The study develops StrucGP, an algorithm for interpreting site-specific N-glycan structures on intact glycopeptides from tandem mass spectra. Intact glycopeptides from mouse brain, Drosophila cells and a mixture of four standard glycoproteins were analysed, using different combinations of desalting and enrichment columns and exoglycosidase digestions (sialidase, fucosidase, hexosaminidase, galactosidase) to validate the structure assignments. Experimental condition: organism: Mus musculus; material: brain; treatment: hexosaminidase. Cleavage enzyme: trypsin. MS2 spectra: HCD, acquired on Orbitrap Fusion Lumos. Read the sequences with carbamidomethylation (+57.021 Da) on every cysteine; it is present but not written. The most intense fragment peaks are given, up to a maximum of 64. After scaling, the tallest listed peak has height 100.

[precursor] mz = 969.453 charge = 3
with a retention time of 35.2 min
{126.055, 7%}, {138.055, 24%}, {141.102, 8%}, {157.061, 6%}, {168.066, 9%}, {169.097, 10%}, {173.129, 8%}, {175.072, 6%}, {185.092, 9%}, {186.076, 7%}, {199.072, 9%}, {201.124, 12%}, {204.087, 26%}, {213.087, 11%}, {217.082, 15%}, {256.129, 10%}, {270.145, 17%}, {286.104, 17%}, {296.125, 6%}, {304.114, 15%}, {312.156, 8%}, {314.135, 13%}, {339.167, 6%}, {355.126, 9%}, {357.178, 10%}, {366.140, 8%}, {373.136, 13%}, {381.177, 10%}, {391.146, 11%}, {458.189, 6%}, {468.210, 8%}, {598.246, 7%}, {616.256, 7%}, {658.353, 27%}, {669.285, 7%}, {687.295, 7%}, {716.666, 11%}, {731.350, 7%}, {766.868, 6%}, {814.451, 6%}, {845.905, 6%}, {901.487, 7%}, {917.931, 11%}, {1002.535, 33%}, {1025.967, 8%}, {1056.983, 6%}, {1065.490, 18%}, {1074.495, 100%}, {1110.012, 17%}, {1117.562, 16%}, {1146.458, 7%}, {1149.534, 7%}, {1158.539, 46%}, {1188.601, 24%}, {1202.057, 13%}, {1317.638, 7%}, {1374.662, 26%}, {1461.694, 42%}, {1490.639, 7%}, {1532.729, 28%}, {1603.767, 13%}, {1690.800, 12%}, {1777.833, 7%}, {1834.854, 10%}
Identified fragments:
y6	658.353
y7 +R	814.451
y8 +S	901.487
y9 +T	1002.535
y10 +D	1117.562
y11 +A	1188.601
y12 +E	1317.638
y13 +G	1374.662
y14 +S	1461.694
y14 2+	731.350
y15 +A	1532.729
y15 2+	766.868
y16 +A	1603.767
y17 +S	1690.800
y17 2+	845.905
y18 +S	1777.833
y19 +G	1834.854
y19 2+	917.931
y21 2+ +DT	1025.967
y22 2+ +P	1074.495
y23 2+ +A	1110.012
y24 2+ +P	1158.539
y25 2+ +S	1202.057
b2 +LS	201.124
y22-H2O 2+	1065.490
y24-H2O 2+	1149.534
b3-H2O	270.145
b4-H2O	357.178
a2	173.129
int(PA-CO)	141.102
int(SS-H2O)	157.061
int(PA)	169.097
int(SS)	175.072
int(SP)	185.092
int(SE-H2O)	199.072
int(PD)	213.087
int(SE)	217.082
int(SPA)	256.129
int(SSE-H2O)	286.104
int(ESP-H2O)	296.125
int(SSE)	304.114
int(ESP)	314.135
int(GEAD)	373.136
int(PAPD)	381.177
int(SSSE)	391.146
int(PDTGS)	458.189
Sequence: LSSSESPAPDTGSSAASGEADTSRPGTQQK (very strong)
Modifications: none
Cleavages seen: 20 of 29
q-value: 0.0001
Source protein: Kinesin-like protein KIF21A (Kif21a, Q9QXL2)
Position in protein: 854-883